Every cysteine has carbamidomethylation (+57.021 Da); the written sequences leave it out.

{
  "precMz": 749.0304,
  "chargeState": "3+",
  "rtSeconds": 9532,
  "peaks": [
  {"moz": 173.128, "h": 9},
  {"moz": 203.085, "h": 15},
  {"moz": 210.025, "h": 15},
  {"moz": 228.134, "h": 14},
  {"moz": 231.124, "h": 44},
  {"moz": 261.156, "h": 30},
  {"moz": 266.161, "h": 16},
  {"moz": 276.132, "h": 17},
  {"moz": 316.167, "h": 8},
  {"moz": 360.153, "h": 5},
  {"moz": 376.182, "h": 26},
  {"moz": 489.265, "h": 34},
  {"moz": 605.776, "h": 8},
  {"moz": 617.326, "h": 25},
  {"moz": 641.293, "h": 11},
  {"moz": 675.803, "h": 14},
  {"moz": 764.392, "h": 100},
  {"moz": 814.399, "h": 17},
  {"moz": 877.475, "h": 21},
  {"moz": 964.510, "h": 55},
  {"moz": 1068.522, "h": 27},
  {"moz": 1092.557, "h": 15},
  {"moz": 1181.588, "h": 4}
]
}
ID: KHPFDIDANDGASIFQIDNK
Probability correct: 0.99
Alternative assignments: none in contention
Elemental formula: C99H149N27O33; Monoisotopic mass: 2244.0811 Da; Error: -5.2 ppm; Intensity explained: 71%; Cleavages seen: 10 of 19; From protein: ATP-binding protein (PP_3988, Q88FU4); Protein positions: 349-368; Protein's organism: Pseudomonas putida; Precursor neutral mass: 2244.069 Da; Residues the ladder does not order: K1-H2, P3-D10, N19-K20
Annotated peaks: {"261.156": "y2", "266.161": "b2", "276.132": "internal-FQ", "360.153": "internal-PFD", "376.182": "y3", "489.265": "y4", "605.776": "b11++", "617.326": "y5", "641.293": "b12++", "675.803": "b13-H2O++", "764.392": "y6", "877.475": "y7", "964.510": "y8", "1092.557": "y10"}

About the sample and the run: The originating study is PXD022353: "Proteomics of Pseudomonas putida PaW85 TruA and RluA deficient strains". Biological source: Pseudomonas putida KT2440. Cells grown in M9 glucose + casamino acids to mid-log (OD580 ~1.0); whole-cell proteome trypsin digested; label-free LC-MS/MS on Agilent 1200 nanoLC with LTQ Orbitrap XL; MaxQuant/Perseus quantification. Recorded for this sample: strain: PaW85 (KT2440 isogenic); material: whole cells; genotype: wild type; medium: M9 glucose + casamino acids; time: mid-log phase. Digestion: trypsin. Instrument for these spectra: LTQ Orbitrap XL.